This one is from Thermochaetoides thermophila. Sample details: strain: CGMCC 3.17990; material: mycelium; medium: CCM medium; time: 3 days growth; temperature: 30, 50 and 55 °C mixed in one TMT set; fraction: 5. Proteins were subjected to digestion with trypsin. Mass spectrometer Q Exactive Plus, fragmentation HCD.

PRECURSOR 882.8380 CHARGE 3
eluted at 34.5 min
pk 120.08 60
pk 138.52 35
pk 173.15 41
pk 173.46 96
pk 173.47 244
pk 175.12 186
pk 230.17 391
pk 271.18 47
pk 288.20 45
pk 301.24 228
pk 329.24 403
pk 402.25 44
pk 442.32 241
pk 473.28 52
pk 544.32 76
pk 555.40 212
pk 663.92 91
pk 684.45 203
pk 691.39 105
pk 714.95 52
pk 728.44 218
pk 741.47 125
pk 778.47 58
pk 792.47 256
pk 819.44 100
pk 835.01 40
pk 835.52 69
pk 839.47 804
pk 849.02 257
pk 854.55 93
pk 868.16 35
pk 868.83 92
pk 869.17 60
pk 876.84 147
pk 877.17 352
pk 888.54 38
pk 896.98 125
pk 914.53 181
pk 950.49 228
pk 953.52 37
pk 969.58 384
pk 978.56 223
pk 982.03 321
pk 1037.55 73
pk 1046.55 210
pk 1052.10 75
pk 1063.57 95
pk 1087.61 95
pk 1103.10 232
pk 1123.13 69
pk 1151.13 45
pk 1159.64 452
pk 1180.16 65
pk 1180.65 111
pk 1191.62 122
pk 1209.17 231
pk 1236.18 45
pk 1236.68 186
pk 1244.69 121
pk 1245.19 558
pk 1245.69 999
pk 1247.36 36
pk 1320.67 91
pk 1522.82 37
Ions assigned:
120.08,F immonium
175.12,y1
230.17,cleaved tag
271.18,y2-NH3
288.20,y2
301.24,a1
329.24,b1
402.25,y3
442.32,b2
473.28,y4
544.32,y5
555.40,b3
663.92,b8²⁺
684.45,b4
691.39,y6
728.44,b9²⁺
741.47,b5
792.47,b10²⁺
819.44,y7
839.47,y12²⁺
849.02,b11²⁺
854.55,b6
876.84,precursor-H2O³⁺
877.17,precursor-NH3³⁺
896.98,y13²⁺
914.53,b12²⁺
950.49,y8
953.52,y14²⁺
969.58,b7
978.56,b13²⁺
982.03,y15²⁺
1037.55,y16-H2O²⁺
1046.55,y16²⁺
1052.10,b14²⁺
1063.57,y9
1087.61,b15²⁺
1103.10,y17²⁺
1123.13,b16²⁺
1151.13,y18-NH3²⁺
1159.64,y18²⁺
1180.16,b17²⁺
1180.65,b17²⁺ isotope
1191.62,y10
1320.67,y11
Top hit: [TMT6plex]-VLLEGIDK[TMT6plex]EQIMQFAANLR
Probability: 99%
Modified residues: a TMT 6/10/11-plex tag on the N-terminus and a TMT 6/10/11-plex tag on K8 | Molecular formula: C113[13C]8H202N28[15N]2O33S | Mass error: -2.2 ppm | Bond coverage: 18 of 18 | Organism: Chaetomium thermophilum